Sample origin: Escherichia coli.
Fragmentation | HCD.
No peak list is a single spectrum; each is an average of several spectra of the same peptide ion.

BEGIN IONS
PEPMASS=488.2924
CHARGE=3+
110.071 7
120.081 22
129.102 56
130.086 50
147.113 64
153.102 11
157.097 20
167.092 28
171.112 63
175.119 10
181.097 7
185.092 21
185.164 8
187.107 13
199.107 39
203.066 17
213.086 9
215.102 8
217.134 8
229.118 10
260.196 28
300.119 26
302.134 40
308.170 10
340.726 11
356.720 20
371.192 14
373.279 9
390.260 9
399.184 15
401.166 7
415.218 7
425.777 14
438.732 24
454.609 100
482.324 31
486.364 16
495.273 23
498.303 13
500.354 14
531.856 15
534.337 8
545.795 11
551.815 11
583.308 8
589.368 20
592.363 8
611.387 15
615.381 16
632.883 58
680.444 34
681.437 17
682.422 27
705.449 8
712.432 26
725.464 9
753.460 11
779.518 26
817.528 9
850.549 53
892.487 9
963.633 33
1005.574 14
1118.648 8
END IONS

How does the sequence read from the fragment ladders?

With m/z 488.2924 and charge 3+, the precursor has a neutral mass of 1461.855 Da.

We read the y series from the C-terminus, starting from water plus a proton (19.018):
y1 147.113: +128.095 = K
y2 260.196: +113.083 = L/I
y3 373.279: +113.083 = L/I
y4 486.364: +113.085 = L/I
y? 680.444: +194.080 = a mass that would fit G + H
y? 779.518: +99.074 = V
y? 850.549: +71.031 = A
y? 963.633: +113.084 = L/I
From the end of the y ladder to the whole peptide (MH+): 499.23 = unidentified residues

b series, read from the N-terminus, beginning at a proton (1.007):
b2 199.107: +198.100 = a mass that would fit P + T
b4 401.166: +202.059 = a mass that would fit A + M, or C + V, or D + S

Between the cleavages of b 401.166 and y 963.633, by the precursor mass: 99.07 = V

Partial sequence: <gap 198.100><gap 202.059>VLAV<gap 194.080>LLLK. Leu and Ile weigh the same, so both are written L.

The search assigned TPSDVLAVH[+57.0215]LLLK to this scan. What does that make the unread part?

198.100: TP, 198.100 by calculation
202.059: SD, 202.059 by calculation
194.080: H[+57.0215], 194.080 by calculation
Peptide mass: 1461.856 Da (calculated).

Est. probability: 99%
Fragment annotation: 110.071 imm(H), 129.102 y1-H2O, 130.086 y1-NH3, 147.113 y1, 157.097 int(PS-CO), 171.112 a2, 181.097 b2-H2O, 185.092 int(PS), 187.107 int(DV-CO), 199.107 b2, 203.066 int(SD), 215.102 int(DV), 260.196 y2, 300.119 int(PSD), 302.134 int(SDV), 308.170 int(H[+57.0215]L), 340.726 y5(2+), 373.279 y3, 390.260 y6(2+), 399.184 int(PSDV), 401.166 b4, 415.218 int(SDVL), 425.777 y7(2+), 454.609 y12(3+), 482.324 y8(2+), 486.364 y4, 531.856 y9(2+), 534.337 int(H[+57.0215]LLL), 545.795 b10(2+), 583.308 int(PSDVLA), 589.368 y10(2+), 632.883 y11(2+), 680.444 y5, 681.437 y5 13C, 779.518 y6, 850.549 y7, 963.633 y8